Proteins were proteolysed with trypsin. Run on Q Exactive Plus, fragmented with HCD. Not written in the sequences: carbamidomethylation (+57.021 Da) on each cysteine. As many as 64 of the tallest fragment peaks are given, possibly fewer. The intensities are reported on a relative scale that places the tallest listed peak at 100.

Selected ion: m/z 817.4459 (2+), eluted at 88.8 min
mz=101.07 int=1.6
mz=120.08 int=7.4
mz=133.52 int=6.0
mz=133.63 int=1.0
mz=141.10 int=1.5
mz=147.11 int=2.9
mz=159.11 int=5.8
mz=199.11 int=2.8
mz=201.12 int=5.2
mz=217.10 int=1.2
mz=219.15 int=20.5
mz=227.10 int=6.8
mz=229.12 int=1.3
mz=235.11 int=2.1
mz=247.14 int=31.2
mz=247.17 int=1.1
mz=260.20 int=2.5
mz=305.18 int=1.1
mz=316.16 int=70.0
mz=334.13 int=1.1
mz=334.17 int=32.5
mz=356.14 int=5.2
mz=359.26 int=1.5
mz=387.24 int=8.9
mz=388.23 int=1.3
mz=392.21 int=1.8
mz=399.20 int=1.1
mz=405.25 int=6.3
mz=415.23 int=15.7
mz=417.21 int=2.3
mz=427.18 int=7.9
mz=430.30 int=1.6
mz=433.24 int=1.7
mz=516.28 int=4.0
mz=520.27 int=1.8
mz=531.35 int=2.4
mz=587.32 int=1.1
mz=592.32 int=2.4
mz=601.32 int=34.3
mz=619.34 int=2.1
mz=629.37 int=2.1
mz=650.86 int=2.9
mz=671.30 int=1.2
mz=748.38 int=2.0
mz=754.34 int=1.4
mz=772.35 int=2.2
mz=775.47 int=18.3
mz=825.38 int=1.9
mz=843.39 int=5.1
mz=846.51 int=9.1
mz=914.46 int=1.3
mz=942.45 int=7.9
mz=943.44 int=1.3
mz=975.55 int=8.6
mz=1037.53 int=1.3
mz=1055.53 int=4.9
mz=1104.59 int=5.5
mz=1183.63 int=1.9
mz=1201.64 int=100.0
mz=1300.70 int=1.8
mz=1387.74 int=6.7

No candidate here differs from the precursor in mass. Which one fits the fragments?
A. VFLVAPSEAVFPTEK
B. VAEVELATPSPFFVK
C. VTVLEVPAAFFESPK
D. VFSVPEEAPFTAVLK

D.

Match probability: 0.99
Explained peaks:
120.08	immonium F
147.11	y(1)+
199.11	PE-CO internal
217.10	FS-H2O internal
219.15	a(2)+
227.10	PE internal
235.11	FS internal
247.14	b(2)+
260.20	y(2)+
316.16	b(3)-H2O+
334.17	b(3)+
356.14	PEE internal
359.26	y(3)+
388.23	y(7)++
405.25	a(4)+
415.23	b(4)-H2O+
417.21	APFT internal
427.18	PEEA internal
430.30	y(4)+
433.24	b(4)+
516.28	PFTAV internal
531.35	y(5)+
592.32	y(11)-H2O++
601.32	y(11)++
629.37	PFTAVL internal
650.86	y(12)++
671.30	PEEAPF internal
775.47	y(7)+
846.51	y(8)+
975.55	y(9)+
1104.59	y(10)+
1183.63	y(11)-H2O+
1201.64	y(11)+
1300.70	y(12)+
1387.74	y(13)+